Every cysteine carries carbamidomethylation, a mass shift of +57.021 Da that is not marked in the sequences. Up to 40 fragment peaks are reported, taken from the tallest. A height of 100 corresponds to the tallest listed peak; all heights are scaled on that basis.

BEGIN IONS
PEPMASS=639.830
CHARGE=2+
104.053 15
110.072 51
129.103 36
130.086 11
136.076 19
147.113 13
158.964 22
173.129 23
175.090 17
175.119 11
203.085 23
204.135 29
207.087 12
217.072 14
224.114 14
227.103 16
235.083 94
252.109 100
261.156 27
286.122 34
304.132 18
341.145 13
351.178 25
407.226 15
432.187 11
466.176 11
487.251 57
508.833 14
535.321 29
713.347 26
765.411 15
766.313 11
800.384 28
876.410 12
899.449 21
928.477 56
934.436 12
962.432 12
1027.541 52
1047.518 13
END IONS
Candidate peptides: {"NHVYTEPVLGK, carrying a sodium ion in place of a proton (+21.982 Da) at an undetermined site": "probable"}
Neutral mass: 1277.645 Da
Ions assigned:
ion	m/z
immonium H	110.072
y1-H2O	129.103
y1-NH3	130.086
immonium Y	136.076
y1	147.113
y2	204.135
a2	224.114
b2-NH3	235.083
b2	252.109
b3	351.178
b7 2+	432.187
y7	765.411
b6	766.313
y8	928.477
a8	934.436
b8	962.432
y9	1027.541

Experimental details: The sample is from Rattus norvegicus. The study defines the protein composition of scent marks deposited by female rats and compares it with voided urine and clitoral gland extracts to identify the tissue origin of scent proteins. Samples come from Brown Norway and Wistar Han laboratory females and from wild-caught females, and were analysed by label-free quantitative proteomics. Experimental condition: method: nanoLC-MS/MS, data-dependent acquisition, label-free. Proteins were subjected to digestion with trypsin.